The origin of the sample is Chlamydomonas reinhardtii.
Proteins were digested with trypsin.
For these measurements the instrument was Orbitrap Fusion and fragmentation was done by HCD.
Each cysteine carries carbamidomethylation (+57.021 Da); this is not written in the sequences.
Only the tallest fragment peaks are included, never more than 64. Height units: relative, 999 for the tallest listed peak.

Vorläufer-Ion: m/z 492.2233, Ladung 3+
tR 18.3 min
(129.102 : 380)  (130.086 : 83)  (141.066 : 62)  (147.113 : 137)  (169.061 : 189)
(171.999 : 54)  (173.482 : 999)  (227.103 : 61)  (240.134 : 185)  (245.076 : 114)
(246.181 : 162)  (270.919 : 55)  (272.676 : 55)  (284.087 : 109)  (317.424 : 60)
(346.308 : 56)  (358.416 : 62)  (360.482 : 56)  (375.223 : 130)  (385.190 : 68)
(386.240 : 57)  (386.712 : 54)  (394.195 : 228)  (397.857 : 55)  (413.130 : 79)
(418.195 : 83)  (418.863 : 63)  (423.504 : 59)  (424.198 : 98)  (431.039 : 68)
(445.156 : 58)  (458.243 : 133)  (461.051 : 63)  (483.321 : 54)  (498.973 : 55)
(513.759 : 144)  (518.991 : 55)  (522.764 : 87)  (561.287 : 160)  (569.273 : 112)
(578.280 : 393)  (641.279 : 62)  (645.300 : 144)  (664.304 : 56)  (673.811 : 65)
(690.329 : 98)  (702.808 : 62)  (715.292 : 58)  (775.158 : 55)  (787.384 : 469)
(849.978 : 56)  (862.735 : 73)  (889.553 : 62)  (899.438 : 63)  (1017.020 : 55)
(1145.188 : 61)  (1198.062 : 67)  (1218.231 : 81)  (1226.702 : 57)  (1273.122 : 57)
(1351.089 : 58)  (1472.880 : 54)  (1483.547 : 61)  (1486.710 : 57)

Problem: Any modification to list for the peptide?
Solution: No, none to report.

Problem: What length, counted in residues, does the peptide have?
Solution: Residue count: 13.

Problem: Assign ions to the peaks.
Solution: {"129.102": "y1-H2O+", "130.086": "y1-NH3+", "147.113": "y1+", "169.061": "b2-H2O+", "246.181": "y2+", "284.087": "b3-H2O+", "375.223": "y3+", "385.190": "y7-H2O++", "394.195": "y7++", "413.130": "b4-H2O+", "445.156": "internal EGEE", "458.243": "y8++", "513.759": "y9-H2O++", "522.764": "y9++", "561.287": "y5+", "578.280": "y10-H2O++", "641.279": "internal PEGEEV", "664.304": "y12-H2O++", "690.329": "y6+", "787.384": "y7+"}

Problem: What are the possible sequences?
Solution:
  EGDEEKPEGEEVK | 99%

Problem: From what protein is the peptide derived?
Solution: Hyaluronan/mRNA-binding protein domain-containing protein (CHLRE_09g393358v5, A8J087), residues 156 to 168.

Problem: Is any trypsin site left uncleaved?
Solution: None.

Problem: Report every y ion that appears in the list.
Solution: y1, y2, y3, y5, y6, y7, y8 and y9.

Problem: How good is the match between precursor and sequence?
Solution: That is an error of +0.7 ppm, since the calculated m/z is 492.2230.